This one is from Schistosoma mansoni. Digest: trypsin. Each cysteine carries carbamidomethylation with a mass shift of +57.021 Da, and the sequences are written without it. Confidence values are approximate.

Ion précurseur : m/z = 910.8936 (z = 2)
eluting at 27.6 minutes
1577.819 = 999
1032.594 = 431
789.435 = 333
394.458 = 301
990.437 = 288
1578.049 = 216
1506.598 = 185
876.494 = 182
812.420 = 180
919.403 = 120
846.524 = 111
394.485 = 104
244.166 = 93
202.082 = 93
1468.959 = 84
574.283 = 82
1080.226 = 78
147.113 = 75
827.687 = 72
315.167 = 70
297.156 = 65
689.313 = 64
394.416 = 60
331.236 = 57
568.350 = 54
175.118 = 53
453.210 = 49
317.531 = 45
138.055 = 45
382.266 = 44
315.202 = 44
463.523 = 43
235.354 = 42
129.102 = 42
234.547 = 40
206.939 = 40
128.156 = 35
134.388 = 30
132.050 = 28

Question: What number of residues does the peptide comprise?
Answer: Length: 19 residues.

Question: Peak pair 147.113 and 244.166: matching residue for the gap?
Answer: Here the gap is 97.053, a match for proline (P) with its residue mass of 97.053.

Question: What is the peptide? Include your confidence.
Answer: NSLGSGDAEATEDGSDAPK
Reliability: near certain

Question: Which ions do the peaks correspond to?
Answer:
147.113 → y1
244.166 → y2
315.202 → y3
574.283 → y6
689.313 → y7
919.403 → y9
990.437 → y10
202.082 → b2
315.167 → b3
129.102 → y1-H2O
297.156 → b3-H2O

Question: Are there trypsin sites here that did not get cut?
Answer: There are none.

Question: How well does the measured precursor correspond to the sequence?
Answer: The m/z calculates to 910.8927, so the error is +1.0 ppm.